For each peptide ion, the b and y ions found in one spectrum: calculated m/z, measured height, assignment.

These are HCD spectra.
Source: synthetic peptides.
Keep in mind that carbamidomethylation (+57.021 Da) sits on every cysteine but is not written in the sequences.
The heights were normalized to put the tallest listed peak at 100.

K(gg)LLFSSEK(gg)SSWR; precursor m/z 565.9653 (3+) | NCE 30
175.12 15 y1
356.23 15 b2
361.20 14 y2
389.20 19 y5^2
448.23 26 y3
453.73 6 y6^2
469.31 23 b3
497.24 12 y7^2
535.26 100 y4
540.76 14 y8^2
581.32 3 b8^2
614.29 21 y9^2
616.38 14 b4
670.83 16 y10^2
703.41 8 b5
777.40 35 y5
790.45 9 b6
906.44 11 y6
919.49 9 b7
993.47 11 y7
1080.51 15 y8
1227.58 6 y9

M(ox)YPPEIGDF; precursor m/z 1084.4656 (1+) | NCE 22
311.11 1 b2
408.16 1 b3
634.25 7 b5
747.34 18 b6
774.37 100 y7
804.36 2 b7
919.39 4 b8
937.43 1 y8

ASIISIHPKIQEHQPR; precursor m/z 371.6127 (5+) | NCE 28
159.08 11 b2
175.12 5 y1
269.15 6 y4^2
272.17 18 y2
378.21 11 y9^3
397.70 2 y6^2
400.23 11 y3
423.90 64 y10^3
454.24 7 y7^2
461.59 10 y11^3
490.60 81 y12^3
518.29 9 y8^2
528.30 71 y13^3
537.29 10 y4
566.81 100 y9^2
635.34 23 y10^2
666.33 5 y5
691.89 4 y11^2
735.40 13 y12^2
794.39 5 y6
907.47 6 y7
1035.57 2 y8
1132.62 5 y9

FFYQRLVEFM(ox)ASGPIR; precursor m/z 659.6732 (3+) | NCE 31
175.12 17 y1
295.14 29 b2
371.69 4 b5^2
374.19 8 y7^2
385.26 9 y3
442.28 33 y4
447.73 7 y8^2
529.31 65 y5
542.28 5 b8^2
600.35 95 y6
696.38 9 y12^2
742.37 12 b5
747.38 26 y7
760.41 21 y13^2
841.94 100 y14^2
855.45 14 b6
894.45 13 y8
915.47 31 y15^2
954.52 21 b7
1023.49 13 y9
1083.56 42 b8
1230.63 12 b9

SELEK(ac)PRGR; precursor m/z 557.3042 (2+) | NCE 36
175.12 20 y1
217.08 78 b2
232.14 13 y2
328.20 89 y5^2
330.17 18 b3
392.72 8 y6^2
449.27 100 y7^2
459.21 8 b4
485.29 25 y4
513.79 8 y8^2
629.31 3 b5
655.40 9 y5
784.44 14 y6
882.47 4 b7
897.53 9 y7

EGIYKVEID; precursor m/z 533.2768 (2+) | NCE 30
134.04 100 y1
187.07 31 b2
247.13 57 y2
300.16 16 b3
383.70 4 y6^2
410.22 4 b7^2
440.24 4 y7^2
466.76 7 b8^2
475.24 7 y4
591.31 4 b5
603.33 52 y5
690.38 13 b6
766.40 78 y6
819.42 51 b7
879.48 9 y7
932.51 9 b8
936.50 12 y8

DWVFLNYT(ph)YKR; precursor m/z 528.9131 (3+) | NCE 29
175.12 11 y1
302.11 100 b2
401.18 10 b3
462.70 14 y6^2
466.28 27 y3
519.24 26 y7^2
592.78 59 y8^2
642.31 37 y9^2
810.35 11 y5
924.40 30 y6
1037.48 23 y7

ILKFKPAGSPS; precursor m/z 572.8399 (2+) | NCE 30
106.05 10 y1
203.10 100 y2
227.18 20 b2
290.13 8 y3
355.27 5 b3
459.76 53 y9^2
502.34 11 b4
515.25 28 y6
516.30 24 y10^2
520.32 5 b10^2
630.43 5 b5
643.34 12 y7
790.41 46 y8
798.52 3 b7
918.50 52 y9
942.58 36 b9
1031.59 6 y10